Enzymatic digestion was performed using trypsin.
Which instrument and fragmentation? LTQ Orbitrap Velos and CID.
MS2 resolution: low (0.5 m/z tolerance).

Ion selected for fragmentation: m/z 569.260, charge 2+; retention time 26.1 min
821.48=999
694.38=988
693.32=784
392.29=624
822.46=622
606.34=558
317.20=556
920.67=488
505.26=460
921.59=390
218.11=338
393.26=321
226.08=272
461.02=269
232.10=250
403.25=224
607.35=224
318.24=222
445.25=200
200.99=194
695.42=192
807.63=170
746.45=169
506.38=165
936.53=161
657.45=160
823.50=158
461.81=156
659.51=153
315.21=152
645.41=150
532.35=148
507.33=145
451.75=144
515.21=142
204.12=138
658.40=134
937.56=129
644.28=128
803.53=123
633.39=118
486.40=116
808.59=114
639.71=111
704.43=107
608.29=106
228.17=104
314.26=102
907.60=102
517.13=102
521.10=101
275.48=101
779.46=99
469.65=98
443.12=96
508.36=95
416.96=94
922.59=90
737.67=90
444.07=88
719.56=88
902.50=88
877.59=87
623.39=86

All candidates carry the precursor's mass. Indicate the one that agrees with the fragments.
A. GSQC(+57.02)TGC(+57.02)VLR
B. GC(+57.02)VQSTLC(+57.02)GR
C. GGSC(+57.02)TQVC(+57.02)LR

The answer is GC(+57.02)VQSTLC(+57.02)GR, option B.

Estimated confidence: high
Peak labels: 232.10 [y2 +GR], 392.29 [y3 +C(+57.02)], 505.26 [y4 +L], 606.34 [y5 +T], 693.32 [y6 +S], 821.48 [y7 +Q], 920.67 [y8 +V], 461.02 [y8²⁺], 218.11 [b2 +GC(+57.02)], 317.20 [b3 +V], 445.25 [b4 +Q], 532.35 [b5 +S], 633.39 [b6 +T], 746.45 [b7 +L], 902.50 [y8-H2O], 515.21 [b5-NH3], 506.38 [y4 M+1], 607.35 [y5 M+1], 822.46 [y7 M+1]